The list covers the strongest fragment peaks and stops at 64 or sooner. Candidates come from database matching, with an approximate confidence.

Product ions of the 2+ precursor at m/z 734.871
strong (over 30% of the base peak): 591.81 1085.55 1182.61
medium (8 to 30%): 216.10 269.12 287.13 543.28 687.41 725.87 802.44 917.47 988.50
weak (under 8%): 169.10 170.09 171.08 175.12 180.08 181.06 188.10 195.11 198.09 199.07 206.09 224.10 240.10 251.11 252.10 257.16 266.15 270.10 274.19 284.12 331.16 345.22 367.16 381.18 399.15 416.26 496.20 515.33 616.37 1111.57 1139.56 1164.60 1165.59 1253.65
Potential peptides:
1. QSAPPADDATVAAVR - firm
Modified residues: none | Calculated monoisotopic mass: 1467.7318 Da | Share of listed intensity explained: 92% | Observed mass: 1467.727 Da | Stretches of unproven order: Q1-S2
Labelled peaks:
- 591.81: y12^2
- 1085.55: y11
- 1182.61: y12
- 543.28: y11^2
- 287.13: b3
- 269.12: b3-H2O
- 802.44: y8
- 687.41: y7
- 917.47: y9
- 216.10: b2
- 725.87: precursor-H2O^2
- 988.50: y10
- 198.09: b2-H2O
- 175.12: y1
- 381.18: int(PPAD)
- 169.10: int(AP)
- 616.37: y6
- 416.26: y4
- 1253.65: y13
- 367.16: b4-NH3
- 496.20: int(PPADD)
- 199.07: b2-NH3
- 270.10: b3-NH3
- 266.15: int(APP)
- 515.33: y5
- 1164.60: y12-H2O
- 284.12: int(PAD)
- 1165.59: y12-NH3
- 345.22: y3
- 188.10: a2
- 274.19: y2
- 399.15: int(PADD)
- 257.16: y2-NH3
- 195.11: int(PP)

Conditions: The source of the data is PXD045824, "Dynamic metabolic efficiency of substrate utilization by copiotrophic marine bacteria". Organisms in this study: Alteromonas macleodii and Ruegeria pomeroyi DSS-3. Experimental condition: strain: DSS-3; material: cells; medium: acetate. Proteins were subjected to digestion with trypsin. Source instrument: Orbitrap Fusion.